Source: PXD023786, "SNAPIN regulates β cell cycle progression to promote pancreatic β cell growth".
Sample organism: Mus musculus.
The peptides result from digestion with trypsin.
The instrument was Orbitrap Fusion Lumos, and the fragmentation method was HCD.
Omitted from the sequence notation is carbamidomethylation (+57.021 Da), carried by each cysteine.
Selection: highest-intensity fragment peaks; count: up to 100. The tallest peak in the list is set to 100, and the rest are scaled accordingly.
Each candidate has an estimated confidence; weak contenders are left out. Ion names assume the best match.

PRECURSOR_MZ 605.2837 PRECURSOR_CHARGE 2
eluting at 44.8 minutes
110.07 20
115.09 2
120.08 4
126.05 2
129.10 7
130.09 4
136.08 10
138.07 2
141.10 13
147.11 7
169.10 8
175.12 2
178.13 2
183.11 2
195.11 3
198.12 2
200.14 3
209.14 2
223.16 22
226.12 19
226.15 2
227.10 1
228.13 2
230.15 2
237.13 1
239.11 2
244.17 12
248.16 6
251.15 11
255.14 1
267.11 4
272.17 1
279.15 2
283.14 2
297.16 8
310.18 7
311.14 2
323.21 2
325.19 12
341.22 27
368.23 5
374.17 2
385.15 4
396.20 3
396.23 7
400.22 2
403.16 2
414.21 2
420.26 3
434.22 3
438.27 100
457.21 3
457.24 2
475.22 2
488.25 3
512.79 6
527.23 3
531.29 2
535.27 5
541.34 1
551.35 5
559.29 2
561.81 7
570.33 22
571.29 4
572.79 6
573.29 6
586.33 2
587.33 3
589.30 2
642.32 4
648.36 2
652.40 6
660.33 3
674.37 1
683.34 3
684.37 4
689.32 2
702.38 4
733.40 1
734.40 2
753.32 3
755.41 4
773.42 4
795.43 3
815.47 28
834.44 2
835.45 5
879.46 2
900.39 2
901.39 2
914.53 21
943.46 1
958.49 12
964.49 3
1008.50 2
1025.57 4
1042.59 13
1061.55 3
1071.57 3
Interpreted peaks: y1 +K at 147.11, y2 +Y at 310.18, y3 +F at 457.24, y5 +PE at 683.34, y7 +M[Oxidation]L at 943.46, b2 +HE at 267.11, b4 +M[Oxidation]L at 527.23, b6 +PE at 753.32, b7 +F at 900.39, y1-H2O at 129.10, y1-NH3 at 130.09, y7-CH4SO at 879.46, y8-CH4SO at 1008.50, b6-CH4SO at 689.32, a2 at 239.11, parent-CH4SO++ at 573.29, imm H at 110.07, imm F at 120.08, imm Y at 136.08, b7 isotope at 901.39
Assignment: HEM[Oxidation]LPEFYK
Reliability: highly likely
Elemental formula: C56H80N12O16S
Calculated monoisotopic mass: 1208.5536 Da
Explained intensity: 15%
Bonds covered: 5 of 8
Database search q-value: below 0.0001
Taxon: Mus musculus
Precursor neutral mass: 1208.553 Da
Probably co-isolated: APQVYTIPPPK [z=2] - b2 at 169.10, y2 at 244.17, b3 at 297.16, y3 at 341.22, b4 at 396.23, y4 at 438.27, y5 at 551.35, b5 at 559.29, y6 at 652.40, b6 at 660.33, b7 at 773.42, y7 at 815.47, y8 at 914.53, y9 at 1042.59